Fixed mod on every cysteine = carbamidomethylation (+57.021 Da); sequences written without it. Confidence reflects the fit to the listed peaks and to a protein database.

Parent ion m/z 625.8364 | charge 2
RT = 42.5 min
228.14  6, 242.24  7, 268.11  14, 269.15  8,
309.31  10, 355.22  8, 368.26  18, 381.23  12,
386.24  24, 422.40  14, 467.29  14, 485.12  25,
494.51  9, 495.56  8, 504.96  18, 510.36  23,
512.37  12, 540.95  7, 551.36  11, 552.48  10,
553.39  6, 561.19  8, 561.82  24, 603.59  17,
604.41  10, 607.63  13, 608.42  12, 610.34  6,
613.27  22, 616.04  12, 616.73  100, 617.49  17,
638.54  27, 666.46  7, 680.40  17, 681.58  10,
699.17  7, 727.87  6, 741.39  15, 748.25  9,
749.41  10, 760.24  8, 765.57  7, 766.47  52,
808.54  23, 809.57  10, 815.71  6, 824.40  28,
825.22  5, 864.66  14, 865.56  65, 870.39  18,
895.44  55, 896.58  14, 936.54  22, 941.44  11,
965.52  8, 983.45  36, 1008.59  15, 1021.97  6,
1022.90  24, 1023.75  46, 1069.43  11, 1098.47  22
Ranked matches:
1. GAVSAVQQELDK[+6.0201] (confidence 0.99)
Modifications: a heavy SILAC label on K12
Organism: Mus musculus
Order not fixed by the main ion series: G1-A2
Peak labels:
- 228.14: b3
- 268.11: y2
- 368.26: b5-H2O
- 381.23: y3
- 386.24: b5
- 467.29: b6-H2O
- 485.12: b6
- 510.36: y4
- 512.37: y9++
- 561.82: y10++
- 613.27: b7
- 616.73: parent-H2O++
- 638.54: y5
- 741.39: b8
- 749.41: y6-NH3
- 766.47: y6
- 865.56: y7
- 870.39: b9
- 936.54: y8
- 965.52: b10-H2O
- 983.45: b10
- 1023.75: y9
- 1098.47: b11

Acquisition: The sample analysed here came from Mus musculus. The study asks which proteins are induced by TGFβ in the mouse pituitary cell line TtT/GF, which has folliculostellate and pericyte-like properties. SILAC was used: vehicle-treated cells in light medium were mixed with heavy-labelled cells treated with TGFβ or with the TGFβ receptor I inhibitor SB431542, in three experiments, with fractionated samples measured twice. Conditions of this sample: strain: TtT/GF; material: cultured cells; silac mix: vehicle (light) and TGFβ (heavy); fraction: fraction 4. The digestion used trypsin. Which instrument? LTQ Orbitrap. Fragment tolerance: 0.5 m/z.